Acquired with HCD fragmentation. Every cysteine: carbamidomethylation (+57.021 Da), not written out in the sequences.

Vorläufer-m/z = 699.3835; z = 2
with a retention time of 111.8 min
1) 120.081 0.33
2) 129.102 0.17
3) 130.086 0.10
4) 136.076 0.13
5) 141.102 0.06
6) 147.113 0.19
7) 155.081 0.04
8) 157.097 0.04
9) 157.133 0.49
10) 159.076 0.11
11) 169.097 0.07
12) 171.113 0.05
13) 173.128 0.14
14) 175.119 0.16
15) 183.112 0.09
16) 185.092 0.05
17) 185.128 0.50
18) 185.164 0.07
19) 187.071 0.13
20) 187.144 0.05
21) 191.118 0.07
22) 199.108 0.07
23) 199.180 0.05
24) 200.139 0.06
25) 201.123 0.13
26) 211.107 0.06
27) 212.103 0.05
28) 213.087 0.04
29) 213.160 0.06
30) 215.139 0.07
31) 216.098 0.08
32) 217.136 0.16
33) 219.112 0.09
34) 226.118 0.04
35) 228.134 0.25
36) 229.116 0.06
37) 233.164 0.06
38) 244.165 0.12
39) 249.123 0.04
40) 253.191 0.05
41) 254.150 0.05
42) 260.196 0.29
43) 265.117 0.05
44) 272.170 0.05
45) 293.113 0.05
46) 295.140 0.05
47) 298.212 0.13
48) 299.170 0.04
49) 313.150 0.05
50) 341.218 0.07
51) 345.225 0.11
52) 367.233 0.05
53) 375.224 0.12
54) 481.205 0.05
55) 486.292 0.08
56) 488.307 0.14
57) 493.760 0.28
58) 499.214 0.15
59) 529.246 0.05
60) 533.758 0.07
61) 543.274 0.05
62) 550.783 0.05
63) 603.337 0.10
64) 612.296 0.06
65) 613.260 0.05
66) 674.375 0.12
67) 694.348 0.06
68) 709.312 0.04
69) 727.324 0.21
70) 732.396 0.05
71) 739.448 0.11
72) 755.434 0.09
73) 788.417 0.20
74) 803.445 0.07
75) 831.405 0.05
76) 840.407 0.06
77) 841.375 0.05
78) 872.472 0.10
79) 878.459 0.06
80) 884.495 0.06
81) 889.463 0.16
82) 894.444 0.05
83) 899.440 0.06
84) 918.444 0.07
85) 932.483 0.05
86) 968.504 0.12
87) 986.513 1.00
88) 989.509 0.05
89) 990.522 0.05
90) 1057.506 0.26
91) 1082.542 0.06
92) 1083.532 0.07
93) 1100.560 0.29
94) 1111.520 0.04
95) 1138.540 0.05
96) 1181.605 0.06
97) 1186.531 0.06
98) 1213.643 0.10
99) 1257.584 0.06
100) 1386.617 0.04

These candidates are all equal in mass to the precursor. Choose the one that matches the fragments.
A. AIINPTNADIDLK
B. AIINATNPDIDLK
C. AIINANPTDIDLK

Option: A; peptide: AIINPTNADIDLK. The matched b and y ions number 15 for A, 12 for B and 12 for C.

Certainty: 99%
Interpreted peaks: 986.513: y9, 185.128: b2, 157.133: a2, 1100.560: y10, 260.196: y2, 493.760: y9(2+), 228.134: internal IN, 788.417: y7, 147.113: y1, 129.102: y1-H2O, 889.463: y8, 499.214: internal PTNAD, 488.307: y4, 201.123: internal DI-CO, 187.071: internal AD, 298.212: b3, 375.224: y3, 968.504: y9-H2O, 674.375: y6, 159.076: internal AD-CO, 603.337: y5, 130.086: y1-NH3, 1213.643: y11, 216.098: internal TN, 341.218: internal IIN, 199.108: internal PT, 1083.532: y10-NH3, 200.139: internal IN-CO, 229.116: internal DI, 1082.542: y10-H2O, 612.296: internal PTNADI, 313.150: internal NPT, 171.113: internal PT-CO, 212.103: internal NP, 550.783: y10(2+), 295.140: internal NPT-H2O